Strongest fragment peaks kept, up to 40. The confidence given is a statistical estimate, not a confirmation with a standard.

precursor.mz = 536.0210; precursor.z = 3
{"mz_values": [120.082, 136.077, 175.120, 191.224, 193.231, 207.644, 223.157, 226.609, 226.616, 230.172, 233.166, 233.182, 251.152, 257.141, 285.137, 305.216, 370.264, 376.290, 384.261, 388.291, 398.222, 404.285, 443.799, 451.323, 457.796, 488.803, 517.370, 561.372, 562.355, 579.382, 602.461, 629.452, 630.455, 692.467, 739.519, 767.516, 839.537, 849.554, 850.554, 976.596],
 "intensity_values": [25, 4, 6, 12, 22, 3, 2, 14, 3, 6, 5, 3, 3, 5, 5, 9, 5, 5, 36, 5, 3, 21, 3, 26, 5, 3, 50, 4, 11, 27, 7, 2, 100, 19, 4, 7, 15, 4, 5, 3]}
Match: [+304.2071]-VLLHFIQK[+304.2071]
Chance of being right: 0.99
Molecular formula: C65[13C]14H130N14[15N]4O16
Calculated mass: 1605.0263 Da
Error: +9.2 ppm
Matched intensity: 79%
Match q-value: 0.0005
Protein: Prostamide/prostaglandin F synthase (Prxl2b, Q9DB60)
Taxon: Mus musculus
Order not shown by the fragments: none
Fragment annotation:
  120.082 imm. F
  223.157 int(LH-CO)
  251.152 int(LH)
  257.141 int(HF-CO)
  285.137 int(HF)
  305.216 whole tag
  376.290 a1
  384.261 b4 2+
  398.222 int(LHF)
  404.285 b1
  451.323 y1
  457.796 b5 2+
  488.803 y5 2+
  517.370 b2
  561.372 y2-H2O
  562.355 y2-NH3
  579.382 y2
  602.461 a3
  630.455 b3
  692.467 y3
  739.519 a4
  767.516 b4
  839.537 y4
  976.596 y5

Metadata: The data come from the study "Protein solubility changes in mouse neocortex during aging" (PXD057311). The sample comes from Mus musculus. The sample: run type: fraction series; material: neocortex; fraction: basic pH fraction 64. The protease used was trypsin. Fragmentation was carried out by HCD, with Orbitrap Exploris 480 as the instrument.